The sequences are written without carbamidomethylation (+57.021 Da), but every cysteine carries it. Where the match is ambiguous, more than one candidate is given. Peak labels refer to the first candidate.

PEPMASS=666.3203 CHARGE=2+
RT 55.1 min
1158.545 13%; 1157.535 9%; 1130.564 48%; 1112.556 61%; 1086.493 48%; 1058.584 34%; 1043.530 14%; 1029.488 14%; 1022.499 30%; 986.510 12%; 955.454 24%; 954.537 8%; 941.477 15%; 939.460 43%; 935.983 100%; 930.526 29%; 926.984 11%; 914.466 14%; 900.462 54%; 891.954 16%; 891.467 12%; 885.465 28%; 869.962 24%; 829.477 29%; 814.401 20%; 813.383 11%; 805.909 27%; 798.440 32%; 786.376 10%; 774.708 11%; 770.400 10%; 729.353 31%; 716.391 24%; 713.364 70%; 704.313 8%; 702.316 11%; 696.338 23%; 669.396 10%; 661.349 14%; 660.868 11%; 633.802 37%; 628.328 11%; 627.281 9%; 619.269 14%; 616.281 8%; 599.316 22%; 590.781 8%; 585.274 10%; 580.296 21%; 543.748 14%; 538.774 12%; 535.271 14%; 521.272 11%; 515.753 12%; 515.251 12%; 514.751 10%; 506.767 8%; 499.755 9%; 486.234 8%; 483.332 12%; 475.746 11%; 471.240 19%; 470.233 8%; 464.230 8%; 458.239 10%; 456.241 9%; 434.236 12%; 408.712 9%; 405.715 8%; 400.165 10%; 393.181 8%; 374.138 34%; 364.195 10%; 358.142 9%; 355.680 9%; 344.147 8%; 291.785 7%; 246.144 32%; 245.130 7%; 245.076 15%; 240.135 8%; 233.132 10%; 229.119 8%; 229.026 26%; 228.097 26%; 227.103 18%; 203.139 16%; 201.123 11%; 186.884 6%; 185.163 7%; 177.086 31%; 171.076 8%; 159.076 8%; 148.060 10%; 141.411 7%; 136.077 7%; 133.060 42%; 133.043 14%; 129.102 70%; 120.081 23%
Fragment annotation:
- y1, 133.060
- y2, 246.144
- y3, 393.181
- y5, 619.269
- b4, 486.234
- b5, 599.316
- b6, 713.364
- b7 2+, 405.715
- b8, 939.460
- b8 2+, 470.233
- b9, 1086.493
- b9 2+, 543.748
- y2-NH3, 229.119
- b6-NH3, 696.338
- b9-CH4SO, 1022.499
- a4, 458.239
Best hit: KPMEINPEM[+15.9949]LN, 99%
Modified residues: oxidation on M9
Elemental formula: C56H94N14O19S2
Theoretical neutral mass: 1330.6261 Da
Precursor error: -0.0 ppm
Explained intensity: 21%
Backbone bonds with an ion: 7 of 10
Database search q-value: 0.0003
Source protein: Ubiquitin carboxyl-terminal hydrolase isozyme L1 (UCHL1, P09936)
Organism: Homo sapiens
Residues the ladder does not order: K1-E4
Likely interfering peptide: KGILAADESTGSIA/2 at m/z 666.85, with y2 203.139, y6 535.271, b7 669.396, b9 885.465, b10 986.510, b11 1043.530, b12 1130.564

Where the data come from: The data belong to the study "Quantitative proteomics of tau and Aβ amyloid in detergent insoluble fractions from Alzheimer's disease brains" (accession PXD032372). Taxon: Homo sapiens. Digestion enzyme: Lys-N. The measurements used Orbitrap Eclipse as the mass spectrometer and HCD for fragmentation.